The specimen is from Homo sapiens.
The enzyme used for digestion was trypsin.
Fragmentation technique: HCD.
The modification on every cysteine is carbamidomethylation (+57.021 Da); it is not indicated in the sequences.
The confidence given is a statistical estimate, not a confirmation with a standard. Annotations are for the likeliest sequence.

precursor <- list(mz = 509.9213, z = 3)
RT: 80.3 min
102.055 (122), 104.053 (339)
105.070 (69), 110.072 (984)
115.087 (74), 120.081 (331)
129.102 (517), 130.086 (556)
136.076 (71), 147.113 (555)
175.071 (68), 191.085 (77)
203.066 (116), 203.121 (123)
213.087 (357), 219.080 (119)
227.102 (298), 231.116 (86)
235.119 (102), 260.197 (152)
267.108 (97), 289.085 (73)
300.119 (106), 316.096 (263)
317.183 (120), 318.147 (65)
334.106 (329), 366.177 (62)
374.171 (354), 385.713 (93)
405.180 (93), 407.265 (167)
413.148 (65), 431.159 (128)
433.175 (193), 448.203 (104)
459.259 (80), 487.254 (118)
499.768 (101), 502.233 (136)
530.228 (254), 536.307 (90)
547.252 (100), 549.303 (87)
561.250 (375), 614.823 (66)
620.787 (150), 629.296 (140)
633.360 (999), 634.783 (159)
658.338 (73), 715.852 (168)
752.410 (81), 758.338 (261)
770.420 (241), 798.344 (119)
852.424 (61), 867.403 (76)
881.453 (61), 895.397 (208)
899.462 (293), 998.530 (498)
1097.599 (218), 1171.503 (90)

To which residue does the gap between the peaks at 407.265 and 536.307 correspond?
The residue matching the gap of 129.042 is glutamate (E), residue mass 129.043.

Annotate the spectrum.
  102.055 immonium E
  104.053 immonium M
  110.072 immonium H
  120.081 immonium F
  129.102 y1-H2O
  130.086 y1-NH3
  147.113 y1
  175.071 int(N(deam)S-CO)
  191.085 int(SM-CO)
  203.066 int(N(deam)S)
  203.121 int(MV-CO)
  213.087 b2
  219.080 int(SM)
  227.102 int(PE)
  231.116 int(MV)
  235.119 int(HP)
  260.197 y2
  267.108 int(EH)
  300.119 b3
  316.096 int(N(deam)SM-H2O)
  317.183 y5++
  318.147 int(SMV)
  334.106 int(N(deam)SM)
  366.177 int(VEH)
  374.171 int(PEF)
  385.713 y6++
  407.265 y3
  413.148 b4-H2O
  431.159 b4
  433.175 int(N(deam)SMV)
  448.203 b8++
  487.254 int(PEFL)
  499.768 y8++
  502.233 a5
  530.228 b5
  536.307 y4
  549.303 y9++
  561.250 b10++
  614.823 y10++
  629.296 b6
  633.360 y5
  634.783 b11++
  658.338 y11++
  715.852 y12++
  752.410 y6-H2O
  758.338 b7
  770.420 y6
  867.403 a8
  881.453 y7-H2O
  895.397 b8
  899.462 y7
  998.530 y8
  1097.599 y9

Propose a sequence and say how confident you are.
PN(deam)SMVVEHPEFLK
How sure: firm, 99%

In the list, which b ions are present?
b2, b3, b4, b5, b6, b7, b8, b10 and b11.